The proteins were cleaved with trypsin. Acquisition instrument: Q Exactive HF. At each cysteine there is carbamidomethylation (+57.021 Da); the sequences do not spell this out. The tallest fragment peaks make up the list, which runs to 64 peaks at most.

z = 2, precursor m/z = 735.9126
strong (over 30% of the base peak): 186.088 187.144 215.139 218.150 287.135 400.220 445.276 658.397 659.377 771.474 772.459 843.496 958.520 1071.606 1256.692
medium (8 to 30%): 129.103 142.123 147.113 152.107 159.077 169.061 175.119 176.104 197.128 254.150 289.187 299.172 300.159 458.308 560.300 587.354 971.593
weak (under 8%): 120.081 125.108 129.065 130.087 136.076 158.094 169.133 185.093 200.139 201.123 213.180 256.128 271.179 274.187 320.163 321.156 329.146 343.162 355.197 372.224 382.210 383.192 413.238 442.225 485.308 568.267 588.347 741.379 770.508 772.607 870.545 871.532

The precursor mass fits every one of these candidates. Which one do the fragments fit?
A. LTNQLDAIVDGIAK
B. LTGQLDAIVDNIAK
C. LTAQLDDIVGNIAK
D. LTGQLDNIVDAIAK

B: LTGQLDAIVDNIAK.

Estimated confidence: 99%
Fragment ions: y9 = 958.520, y6 = 659.377, a2 = 187.144, b2 = 215.139, y10 = 1071.606, y7 = 772.459, internal-TGQ = 287.135, internal-GQ = 186.088, y8 = 843.496, y12 = 1256.692, y2 = 218.150, b4 = 400.220, y4 = 445.276, y5 = 560.300, y1-H2O = 129.103, b3-H2O = 254.150, b2-H2O = 197.128, y1 = 147.113, internal-TG = 159.077, internal-GQL = 299.172, internal-VDN = 329.146, b4-H2O = 382.210, internal-DNI = 343.162, y2-H2O = 200.139, internal-LDAI = 413.238, b4-NH3 = 383.192, y2-NH3 = 201.123, internal-GQ-CO = 158.094, y1-NH3 = 130.087, a4 = 372.224